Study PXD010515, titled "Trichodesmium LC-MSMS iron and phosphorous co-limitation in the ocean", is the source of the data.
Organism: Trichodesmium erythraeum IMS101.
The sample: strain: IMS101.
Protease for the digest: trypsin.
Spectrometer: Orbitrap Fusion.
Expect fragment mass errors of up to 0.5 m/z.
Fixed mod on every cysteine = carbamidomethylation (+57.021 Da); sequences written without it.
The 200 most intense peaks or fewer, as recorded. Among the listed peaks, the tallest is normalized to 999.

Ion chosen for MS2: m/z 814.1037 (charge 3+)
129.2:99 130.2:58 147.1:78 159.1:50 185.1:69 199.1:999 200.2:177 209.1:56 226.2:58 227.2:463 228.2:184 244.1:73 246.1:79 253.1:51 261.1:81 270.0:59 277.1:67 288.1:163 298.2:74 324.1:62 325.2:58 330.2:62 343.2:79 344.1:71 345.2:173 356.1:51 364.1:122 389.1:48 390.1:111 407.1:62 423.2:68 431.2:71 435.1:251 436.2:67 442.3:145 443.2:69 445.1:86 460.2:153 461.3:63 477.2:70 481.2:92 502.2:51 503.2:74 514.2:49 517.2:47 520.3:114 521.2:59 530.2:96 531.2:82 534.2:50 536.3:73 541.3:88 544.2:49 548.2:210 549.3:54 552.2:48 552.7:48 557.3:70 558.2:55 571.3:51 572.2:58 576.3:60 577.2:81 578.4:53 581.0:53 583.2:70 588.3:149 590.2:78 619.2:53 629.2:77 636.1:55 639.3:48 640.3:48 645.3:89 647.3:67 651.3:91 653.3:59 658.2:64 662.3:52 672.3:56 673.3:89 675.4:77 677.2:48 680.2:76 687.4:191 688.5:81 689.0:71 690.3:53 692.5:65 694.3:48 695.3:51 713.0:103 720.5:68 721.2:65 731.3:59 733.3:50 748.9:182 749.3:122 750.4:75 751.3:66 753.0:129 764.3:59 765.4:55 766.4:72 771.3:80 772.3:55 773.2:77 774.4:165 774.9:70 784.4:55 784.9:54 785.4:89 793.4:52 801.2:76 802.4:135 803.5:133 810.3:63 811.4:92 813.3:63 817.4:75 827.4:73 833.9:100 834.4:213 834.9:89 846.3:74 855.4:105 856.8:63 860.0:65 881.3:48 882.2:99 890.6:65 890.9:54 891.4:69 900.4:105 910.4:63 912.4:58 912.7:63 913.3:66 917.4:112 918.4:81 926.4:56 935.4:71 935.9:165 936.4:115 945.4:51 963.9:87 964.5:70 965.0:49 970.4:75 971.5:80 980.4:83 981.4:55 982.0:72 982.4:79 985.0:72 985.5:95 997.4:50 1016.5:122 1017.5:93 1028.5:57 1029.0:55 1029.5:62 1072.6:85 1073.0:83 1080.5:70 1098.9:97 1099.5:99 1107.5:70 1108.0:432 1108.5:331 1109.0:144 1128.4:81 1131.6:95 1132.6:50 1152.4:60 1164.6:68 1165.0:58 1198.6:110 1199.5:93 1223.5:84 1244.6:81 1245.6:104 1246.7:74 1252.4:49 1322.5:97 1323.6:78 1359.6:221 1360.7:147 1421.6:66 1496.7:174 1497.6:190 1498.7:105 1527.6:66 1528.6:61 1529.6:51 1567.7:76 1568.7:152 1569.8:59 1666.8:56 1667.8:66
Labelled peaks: 147.1 = y1 +K; 246.1 = y2 +V; 345.2 = y3 +V; 460.2 = y4 +D; 588.3 = y5 +K; 687.4 = y6 +V; 802.4 = y7 +D; 917.4 = y8 +D; 1016.5 = y9 +V; 1131.6 = y10 +D; 1244.6 = y11 +L; 1359.6 = y12 +D; 1496.7 = y13 +H; 748.9 = y13^2+; 1567.7 = y14 +A; 1666.8 = y15 +V; 834.4 = y15^2+; 963.9 = y17^2+ +FI; 1028.5 = y18^2+ +E; 1108.0 = y20^2+ +AS; 227.2 = b2 +II; 298.2 = b3 +A; 514.2 = b5 +SE; 774.4 = b7 +FI; 541.3 = b10^2+ +VAH; 713.0 = b13^2+ +DLD; 442.3 = y4-18; 785.4 = y7-17; 900.4 = y8-17; 209.1 = b2-18; 855.4 = b8-18; 199.1 = a2; 461.3 = y4 iso1; 688.5 = y6 iso1; 918.4 = y8 iso1; 1017.5 = y9 iso1; 1132.6 = y10 iso1; 1360.7 = y12 iso1; 1497.6 = y13 iso1; 1667.8 = y15 iso1
Candidates:
1. IIASEFIVAHDLDVDDVKDVVK, 0.99
Modifications: none; Molecular formula: C110H178N26O36; Precursor error: -0.2 ppm; Matched intensity: 33%; Bonds covered: 19 of 21; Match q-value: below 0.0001; Protein: RuBisCO accumulation factor 1 (raf1, Q10XM9); Protein's organism: Trichodesmium erythraeum; Neutral mass: 2439.289 Da; Residues the ladder does not order: F6-I7